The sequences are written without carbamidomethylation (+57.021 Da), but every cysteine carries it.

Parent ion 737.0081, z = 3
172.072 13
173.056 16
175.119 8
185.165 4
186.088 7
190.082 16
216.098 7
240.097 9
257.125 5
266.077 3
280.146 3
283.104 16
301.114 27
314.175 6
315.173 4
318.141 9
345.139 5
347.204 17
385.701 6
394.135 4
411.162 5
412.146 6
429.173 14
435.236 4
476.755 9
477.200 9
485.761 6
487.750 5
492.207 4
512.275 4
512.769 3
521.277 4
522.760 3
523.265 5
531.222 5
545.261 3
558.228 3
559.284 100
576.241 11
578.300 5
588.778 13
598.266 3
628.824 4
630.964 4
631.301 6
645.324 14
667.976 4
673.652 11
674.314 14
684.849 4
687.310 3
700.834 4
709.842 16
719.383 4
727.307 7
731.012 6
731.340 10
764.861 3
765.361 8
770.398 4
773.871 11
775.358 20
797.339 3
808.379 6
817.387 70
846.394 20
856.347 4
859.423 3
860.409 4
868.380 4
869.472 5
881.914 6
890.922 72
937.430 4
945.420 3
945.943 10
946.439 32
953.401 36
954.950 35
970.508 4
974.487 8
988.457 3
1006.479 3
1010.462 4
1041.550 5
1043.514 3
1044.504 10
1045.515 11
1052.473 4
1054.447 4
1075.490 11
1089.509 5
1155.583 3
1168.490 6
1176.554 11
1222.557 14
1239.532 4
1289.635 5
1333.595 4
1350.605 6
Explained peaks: 175.119: y(1) | 347.204: y(3) | 559.284: y(5) | 280.146: y(5)²⁺ | 674.314: y(6) | 775.358: y(7) | 846.394: y(8) | 974.487: y(9) | 487.750: y(9)²⁺ | 1089.509: y(10) | 545.261: y(10)²⁺ | 1176.554: y(11) | 588.778: y(11)²⁺ | 1289.635: y(12) | 645.324: y(12)²⁺ | 709.842: y(13)²⁺ | 773.871: y(14)²⁺ | 817.387: y(15)²⁺ | 890.922: y(16)²⁺ | 954.950: y(17)²⁺ | 173.056: b(2) | 301.114: b(3) | 429.173: b(4) | 576.241: b(5) | 700.834: y(13)-H2O²⁺ | 764.861: y(14)-H2O²⁺ | 765.361: y(14)-NH3²⁺ | 808.379: y(15)-H2O²⁺ | 881.914: y(16)-H2O²⁺ | 945.943: y(17)-H2O²⁺ | 946.439: y(17)-NH3²⁺ | 1010.462: y(18)-NH3²⁺ | 283.104: b(3)-H2O | 411.162: b(4)-H2O | 412.146: b(4)-NH3 | 558.228: b(5)-H2O | 186.088: internal-GQ | 216.098: internal-SQ | 257.125: internal-QQ | 345.139: internal-SQE | 492.207: internal-FSQE
Potential peptides: {"DGQQFSQELSDKATDPDTAR": "99%"}
Modified residues: none; Elemental formula: C90H141N27O38; Error: +4.2 ppm; Bond coverage: 16 of 19; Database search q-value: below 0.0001; Neutral mass: 2208.002 Da

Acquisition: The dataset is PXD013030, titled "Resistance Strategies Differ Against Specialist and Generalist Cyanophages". Conditions of this sample: organism: Synechococcus; treatment: cyanophage infection. Enzyme: trypsin. Acquired on Q Exactive with HCD.